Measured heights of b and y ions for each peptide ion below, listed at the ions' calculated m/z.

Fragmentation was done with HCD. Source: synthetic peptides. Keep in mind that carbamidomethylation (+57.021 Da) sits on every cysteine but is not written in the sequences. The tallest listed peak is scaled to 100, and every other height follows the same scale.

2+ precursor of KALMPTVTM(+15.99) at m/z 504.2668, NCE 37
-----
166.053[100.0%] y1
200.139[5.0%] b2
267.101[65.0%] y2
313.223[8.0%] b3
366.169[4.0%] y3
444.264[27.0%] b4
467.217[2.0%] y4
541.317[2.0%] b5
564.270[12.0%] y5
642.364[8.0%] b6
741.433[8.0%] b7
842.480[3.0%] b8
-----

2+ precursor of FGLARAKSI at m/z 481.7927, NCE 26
-----
132.102[11.0%] y1
205.097[29.0%] b2
219.134[65.0%] y2
273.163[2.0%] b5++
318.181[11.0%] b3
323.206[2.0%] y6++
347.229[4.0%] y3
372.729[34.0%] b7++
379.748[28.0%] y7++
389.218[2.0%] b4
408.259[40.0%] y8++
416.245[100.0%] b8++
418.266[4.0%] y4
545.319[7.0%] b5
574.367[10.0%] y5
616.357[6.0%] b6
645.404[37.0%] y6
744.452[70.0%] b7
758.488[21.0%] y7
815.510[36.0%] y8
831.484[8.0%] b8
-----

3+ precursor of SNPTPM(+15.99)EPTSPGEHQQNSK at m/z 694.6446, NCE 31
-----
147.113[4.0%] y1
202.082[39.0%] b2
234.145[5.0%] y2
299.135[5.0%] b3
348.188[7.0%] y3
371.186[6.0%] y6++
400.183[9.0%] b4
476.246[7.0%] y4
512.744[22.0%] y9++
556.260[12.0%] y10++
604.305[8.0%] y5
606.784[4.0%] y11++
655.310[40.0%] y12++
719.831[10.0%] y13++
741.364[9.0%] y6
793.349[11.0%] y14++
841.876[100.0%] y15++
870.406[2.0%] y7
892.399[9.0%] y16++
927.428[6.0%] y8
940.926[14.0%] y17++
1024.481[35.0%] y9
1111.513[7.0%] y10
1212.560[3.0%] y11
1309.613[28.0%] y12
1438.656[6.0%] y13
-----

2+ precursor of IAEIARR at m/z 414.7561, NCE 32
-----
175.119[100.0%] y1
185.128[55.0%] b2
258.174[37.0%] y4++
314.171[27.0%] b3
322.696[21.0%] y5++
331.220[3.0%] y2
358.214[78.0%] y6++
402.257[18.0%] y3
427.255[3.0%] b4
515.341[19.0%] y4
644.384[31.0%] y5
654.393[14.0%] b6
715.421[45.0%] y6
-----